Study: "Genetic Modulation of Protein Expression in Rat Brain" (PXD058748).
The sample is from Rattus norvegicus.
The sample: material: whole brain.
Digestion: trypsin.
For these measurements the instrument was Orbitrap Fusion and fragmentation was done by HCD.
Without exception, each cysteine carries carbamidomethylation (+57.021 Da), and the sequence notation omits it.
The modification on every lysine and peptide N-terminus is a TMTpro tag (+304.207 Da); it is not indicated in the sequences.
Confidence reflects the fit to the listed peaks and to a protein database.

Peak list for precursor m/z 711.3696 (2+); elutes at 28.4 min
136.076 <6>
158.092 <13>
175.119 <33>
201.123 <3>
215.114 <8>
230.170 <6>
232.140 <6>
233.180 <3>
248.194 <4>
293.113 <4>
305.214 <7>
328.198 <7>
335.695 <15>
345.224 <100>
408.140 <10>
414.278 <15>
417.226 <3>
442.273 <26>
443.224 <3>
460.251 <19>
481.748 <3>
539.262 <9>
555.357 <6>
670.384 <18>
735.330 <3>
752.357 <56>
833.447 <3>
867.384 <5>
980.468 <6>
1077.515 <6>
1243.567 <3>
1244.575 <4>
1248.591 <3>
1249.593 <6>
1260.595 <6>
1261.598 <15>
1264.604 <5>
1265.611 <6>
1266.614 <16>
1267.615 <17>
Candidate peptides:
- HLDYEDLGR	99%
Molecular formula: C56[13C]7H97N15[15N]2O20
Calculated mass: 1420.7271 Da
Precursor mass error: -1.7 ppm
Share of listed intensity explained: 77%
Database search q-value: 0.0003
Observed mass: 1420.725 Da
Order not fixed by the main ion series: none
Identified fragments:
- y3, 345.224
- y6, 752.357
- y1, 175.119
- b1, 442.273
- y4, 460.251
- b3, 670.384
- a1, 414.278
- y1-NH3, 158.092
- int DYE, 408.140
- b6²⁺, 539.262
- y2-NH3, 215.114
- cleaved tag, 305.214
- y3-NH3, 328.198
- b2, 555.357
- imm. Y, 136.076
- y2, 232.140
- b6, 1077.515
- y8, 980.468
- y7, 867.384
- int YE, 293.113
- b5²⁺, 481.748
- y4-NH3, 443.224
- b4²⁺, 417.226
- b4, 833.447
- y6-NH3, 735.330